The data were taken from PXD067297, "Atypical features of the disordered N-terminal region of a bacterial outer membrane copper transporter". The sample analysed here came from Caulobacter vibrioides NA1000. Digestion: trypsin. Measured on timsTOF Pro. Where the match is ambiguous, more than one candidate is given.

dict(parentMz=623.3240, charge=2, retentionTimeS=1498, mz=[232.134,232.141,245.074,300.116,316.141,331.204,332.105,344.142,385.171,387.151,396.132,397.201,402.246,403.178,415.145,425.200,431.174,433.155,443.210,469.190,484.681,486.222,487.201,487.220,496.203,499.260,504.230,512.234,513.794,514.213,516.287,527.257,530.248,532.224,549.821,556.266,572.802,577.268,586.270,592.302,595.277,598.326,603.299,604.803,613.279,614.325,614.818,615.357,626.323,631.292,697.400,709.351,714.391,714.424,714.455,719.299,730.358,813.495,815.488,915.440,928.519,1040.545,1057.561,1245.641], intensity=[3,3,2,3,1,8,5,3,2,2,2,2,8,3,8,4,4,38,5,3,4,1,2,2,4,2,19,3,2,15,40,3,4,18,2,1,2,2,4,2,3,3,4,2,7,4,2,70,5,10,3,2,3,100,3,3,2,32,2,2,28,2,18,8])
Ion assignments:
232.141,y2 +GR
402.246,y4 +AV
516.287,y5 +N
615.357,y6 +V
714.424,y7 +V
813.495,y8 +V
928.519,y9 +D
1057.561,y10 +E
572.802,y11++ +S
433.155,b4
532.224,b5 +V
631.292,b6 +V
730.358,b7 +V
915.440,b9 +NA
499.260,y5-NH3
598.326,y6-NH3
697.400,y7-NH3
1040.545,y10-NH3
300.116,b3-H2O
415.145,b4-H2O
514.213,b5-H2O
613.279,b6-H2O
504.230,a5
603.299,a6
614.325,parent-H2O++
1245.641,parent
245.074,internal ED
332.105,internal SED
344.142,internal EDV
431.174,internal SEDV
443.210,internal EDVV
Possible identities:
1) TSEDVVVNAVGR [near certain]
Formula: C51H88N16O20
Monoisotopic mass: 1244.6361 Da
Precursor error: -2.1 ppm
From protein: UDP-galactopyranose mutase (CCNA_00465, A0A0H3C4Q9)
Residues: 137-148
Organism: Caulobacter vibrioides
Residues the ladder does not order: G11-R12